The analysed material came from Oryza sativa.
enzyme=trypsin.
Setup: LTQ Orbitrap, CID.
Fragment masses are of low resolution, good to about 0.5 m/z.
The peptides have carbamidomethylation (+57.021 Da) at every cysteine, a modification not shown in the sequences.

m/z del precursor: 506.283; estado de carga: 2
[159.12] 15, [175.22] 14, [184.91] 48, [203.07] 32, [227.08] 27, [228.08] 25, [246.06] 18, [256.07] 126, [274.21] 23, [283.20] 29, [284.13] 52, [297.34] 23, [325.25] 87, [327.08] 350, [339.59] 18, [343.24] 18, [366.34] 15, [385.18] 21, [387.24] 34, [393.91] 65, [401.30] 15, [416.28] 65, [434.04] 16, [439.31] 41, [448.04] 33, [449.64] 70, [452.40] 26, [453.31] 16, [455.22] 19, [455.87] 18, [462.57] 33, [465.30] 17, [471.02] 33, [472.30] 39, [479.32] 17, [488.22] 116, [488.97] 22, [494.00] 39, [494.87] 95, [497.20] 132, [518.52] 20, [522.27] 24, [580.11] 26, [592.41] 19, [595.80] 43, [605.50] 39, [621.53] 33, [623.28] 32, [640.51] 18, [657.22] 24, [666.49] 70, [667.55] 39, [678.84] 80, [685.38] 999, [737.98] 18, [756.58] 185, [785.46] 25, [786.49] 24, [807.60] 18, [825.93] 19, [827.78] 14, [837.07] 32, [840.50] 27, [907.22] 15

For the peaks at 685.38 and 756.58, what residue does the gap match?
The observed gap, 71.20, agrees with the residue mass of alanine (A), 71.04.

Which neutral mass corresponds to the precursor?
The value is 1010.551 Da, the product of (m/z − 1.00728) and 2.

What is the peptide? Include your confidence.
(+42.01)-AAAAPATAAVR
Posterior probability: 0.99
Next best: none

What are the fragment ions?
184.91 (b2); 256.07 (b3); 274.21 (y2); 327.08 (b4); 416.28 (y4); 497.20 (precursor-H2O^2); 685.38 (y7); 756.58 (y8)

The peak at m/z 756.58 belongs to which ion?
Peak at m/z 756.58, assigned y8: the last 8 residues (APATAAVR), charge 1+.

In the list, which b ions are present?
b2, b3 and b4.

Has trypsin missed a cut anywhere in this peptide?
No, none.